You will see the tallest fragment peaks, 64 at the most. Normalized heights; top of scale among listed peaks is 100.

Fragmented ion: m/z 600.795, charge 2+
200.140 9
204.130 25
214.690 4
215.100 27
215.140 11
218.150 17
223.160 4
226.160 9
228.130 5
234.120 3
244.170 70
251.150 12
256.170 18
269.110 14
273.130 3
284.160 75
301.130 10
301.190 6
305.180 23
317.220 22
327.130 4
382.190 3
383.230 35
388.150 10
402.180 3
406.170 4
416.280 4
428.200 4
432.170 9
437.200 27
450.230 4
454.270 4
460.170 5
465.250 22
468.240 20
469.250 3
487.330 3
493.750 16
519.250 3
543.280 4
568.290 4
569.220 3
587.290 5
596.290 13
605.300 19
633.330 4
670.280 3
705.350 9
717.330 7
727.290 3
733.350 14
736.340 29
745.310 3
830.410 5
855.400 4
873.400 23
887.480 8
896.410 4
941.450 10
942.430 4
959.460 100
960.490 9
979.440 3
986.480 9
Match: DVLHMHYTGK (confident, 99%)
Mods: none | Calculated mass: 1199.5757 Da | Cleavages seen: 8 of 9 | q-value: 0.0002 | Cleavage: one end was not made by the enzyme | Order not fixed by the main ion series: G9-K10
Fragment matches: 204.13: y2+, 215.10: b2+, 305.18: y3+, 382.19: int(LHM), 428.20: y7-H2O++, 432.17: int(MHY), 437.20: y7++, 450.23: y4-H2O+, 465.25: b4+, 468.24: y4+, 493.75: y8++, 519.25: int(LHMH), 543.28: y9++, 568.29: a5+, 587.29: y5-H2O+, 596.29: b5+, 605.30: y5+, 705.35: a6+, 733.35: b6+, 736.34: y6+, 855.40: y7-H2O+, 873.40: y7+, 896.41: b7+, 979.44: b8-H2O+, 986.48: y8+

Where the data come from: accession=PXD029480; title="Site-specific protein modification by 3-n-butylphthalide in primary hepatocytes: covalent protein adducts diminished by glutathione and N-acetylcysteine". Biological source: Rattus norvegicus. Proteolysis was carried out with trypsin. Which instrument? Q Exactive HF-X.